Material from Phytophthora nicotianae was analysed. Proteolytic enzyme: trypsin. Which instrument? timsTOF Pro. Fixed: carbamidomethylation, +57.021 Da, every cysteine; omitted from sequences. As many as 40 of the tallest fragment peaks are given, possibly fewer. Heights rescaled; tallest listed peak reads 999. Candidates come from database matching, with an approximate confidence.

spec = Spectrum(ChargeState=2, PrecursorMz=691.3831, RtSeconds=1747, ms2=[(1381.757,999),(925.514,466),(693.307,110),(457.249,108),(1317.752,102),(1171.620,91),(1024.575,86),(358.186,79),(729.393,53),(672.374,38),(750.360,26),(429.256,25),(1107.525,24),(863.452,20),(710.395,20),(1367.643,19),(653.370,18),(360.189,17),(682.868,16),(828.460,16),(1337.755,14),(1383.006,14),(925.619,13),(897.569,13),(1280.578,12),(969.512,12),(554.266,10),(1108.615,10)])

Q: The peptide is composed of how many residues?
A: 13 amino acid residues.

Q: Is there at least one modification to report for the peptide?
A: Yep: oxidation on M3.

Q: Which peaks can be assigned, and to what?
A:
672.374 y6
729.393 y7
828.460 y8
925.514 y9
1024.575 y10
1171.620 y11
358.186 b3
457.249 b4
653.370 b6
710.395 b7
429.256 a4
682.868 p-NH3^2
1381.757 p

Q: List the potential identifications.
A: PIM(ox)VPVGPETLGR (confidence 0.99)

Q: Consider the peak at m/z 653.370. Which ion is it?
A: mz=653.370; ion=b6; description=the first 6 residues (PIMVPV), charge 1+

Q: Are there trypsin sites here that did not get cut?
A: None were missed.